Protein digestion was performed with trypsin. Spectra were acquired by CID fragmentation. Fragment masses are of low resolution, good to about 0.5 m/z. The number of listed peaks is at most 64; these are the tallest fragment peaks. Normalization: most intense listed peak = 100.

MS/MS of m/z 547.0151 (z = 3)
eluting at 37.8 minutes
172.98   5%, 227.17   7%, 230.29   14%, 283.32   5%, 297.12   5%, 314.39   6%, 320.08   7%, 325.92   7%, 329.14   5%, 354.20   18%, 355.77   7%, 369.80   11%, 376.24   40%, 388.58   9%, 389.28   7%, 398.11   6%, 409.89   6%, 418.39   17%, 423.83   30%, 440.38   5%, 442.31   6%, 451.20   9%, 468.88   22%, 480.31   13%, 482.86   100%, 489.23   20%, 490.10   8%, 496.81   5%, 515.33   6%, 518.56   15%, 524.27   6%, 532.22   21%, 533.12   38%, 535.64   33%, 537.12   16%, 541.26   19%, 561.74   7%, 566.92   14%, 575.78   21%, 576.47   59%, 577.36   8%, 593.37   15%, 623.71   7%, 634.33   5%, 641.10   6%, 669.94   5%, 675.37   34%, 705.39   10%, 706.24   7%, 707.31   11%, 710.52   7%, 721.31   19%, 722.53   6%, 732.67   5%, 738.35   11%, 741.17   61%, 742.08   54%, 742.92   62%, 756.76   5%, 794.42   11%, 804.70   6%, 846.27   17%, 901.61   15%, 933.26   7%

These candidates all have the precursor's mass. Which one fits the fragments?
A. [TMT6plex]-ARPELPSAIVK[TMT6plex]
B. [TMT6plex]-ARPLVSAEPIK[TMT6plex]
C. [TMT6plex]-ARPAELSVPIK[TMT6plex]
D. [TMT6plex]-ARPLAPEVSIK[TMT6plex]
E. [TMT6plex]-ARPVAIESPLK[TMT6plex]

Pick D, [TMT6plex]-ARPLAPEVSIK[TMT6plex].

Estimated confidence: 99%
Explained peaks: 369.80: b5^2; 376.24: y1; 418.39: b6^2; 451.20: y6^2; 482.86: b7^2; 489.23: y2; 490.10: y2 iso1; 532.22: b8^2; 541.26: parent-18^3; 566.92: b9-18^2; 575.78: b9^2; 576.47: y3; 577.36: y3 iso1; 669.94: y10^2; 675.37: y4; 738.35: b5; 901.61: y6